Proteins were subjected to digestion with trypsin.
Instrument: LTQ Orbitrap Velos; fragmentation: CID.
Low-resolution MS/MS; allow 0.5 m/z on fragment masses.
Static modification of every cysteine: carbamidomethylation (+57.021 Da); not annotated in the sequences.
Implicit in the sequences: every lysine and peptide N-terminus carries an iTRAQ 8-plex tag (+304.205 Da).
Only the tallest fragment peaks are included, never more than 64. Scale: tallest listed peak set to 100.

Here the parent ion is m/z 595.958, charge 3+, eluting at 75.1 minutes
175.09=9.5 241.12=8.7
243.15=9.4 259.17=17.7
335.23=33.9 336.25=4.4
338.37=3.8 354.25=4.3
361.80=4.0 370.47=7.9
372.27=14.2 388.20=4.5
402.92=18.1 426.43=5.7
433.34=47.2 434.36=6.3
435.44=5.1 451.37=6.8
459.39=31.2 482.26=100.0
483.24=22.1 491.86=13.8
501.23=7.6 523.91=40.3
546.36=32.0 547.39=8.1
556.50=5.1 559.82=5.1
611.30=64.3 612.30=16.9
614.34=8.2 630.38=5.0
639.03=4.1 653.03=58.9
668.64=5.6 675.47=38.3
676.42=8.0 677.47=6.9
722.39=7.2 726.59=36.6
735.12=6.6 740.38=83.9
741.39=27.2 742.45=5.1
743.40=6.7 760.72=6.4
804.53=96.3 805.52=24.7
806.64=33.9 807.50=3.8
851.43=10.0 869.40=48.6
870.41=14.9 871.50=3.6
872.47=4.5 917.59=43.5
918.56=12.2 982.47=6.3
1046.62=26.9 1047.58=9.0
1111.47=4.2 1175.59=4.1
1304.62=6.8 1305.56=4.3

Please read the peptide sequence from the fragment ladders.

Precursor: m/z 595.958; charge: 3+; neutral mass: 1784.852 Da.

y ladder as read from the C-terminus, with water plus a proton (19.018) as the base:
y1 175.09: +156.07 = R
y2 335.23: +160.14 = C(+57.02)
y3 482.26: +147.03 = F
y4 611.30: +129.04 = E
y5 740.38: +129.08 = E
y6 869.40: +129.02 = E
y7 982.47: +113.07 = L/I
y8 1111.47: +129.00 = E
Last y -> MH+ (whole peptide): 674.39 = an unassigned stretch

b series, reading in from the N-terminus, initial value a proton (1.007):
b1 433.34: +432.33 = Q with the terminal +304.21
b2 546.36: +113.02 = L/I
b3 675.47: +129.11 = E
b4 804.53: +129.06 = E
b5 917.59: +113.06 = L/I
b6 1046.62: +129.03 = E
b7 1175.59: +128.97 = E
b8 1304.62: +129.03 = E
Subtracting water and the last b ion from MH+: 463.23 = an unassigned stretch

The matching peptide is QLEELEEEFCR; 1784.856 Da is its calculated mass. The masses do not tell L from I, so that choice is not read from the ladders.

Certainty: confident, 99%
Peak identities: 175.09 y1 | 335.23 y2 | 361.80 y5-H2O^2 | 402.92 b4^2 | 426.43 y6-H2O^2 | 433.34 b1 | 434.36 b1 13C | 459.39 b5^2 | 482.26 y3 | 483.24 y3 13C | 491.86 y7^2 | 523.91 b6^2 | 546.36 b2 | 547.39 b2 13C | 556.50 y8^2 | 611.30 y4 | 612.30 y4 13C | 653.03 b8^2 | 675.47 b3 | 676.42 b3 13C | 722.39 y5-H2O | 726.59 b9^2 | 740.38 y5 | 741.39 y5 13C | 804.53 b4 | 805.52 b4 13C | 806.64 b10^2 | 851.43 y6-H2O | 869.40 y6 | 870.41 y6 13C | 917.59 b5 | 918.56 b5 13C | 982.47 y7 | 1046.62 b6 | 1047.58 b6 13C | 1111.47 y8 | 1175.59 b7 | 1304.62 b8 | 1305.56 b8 13C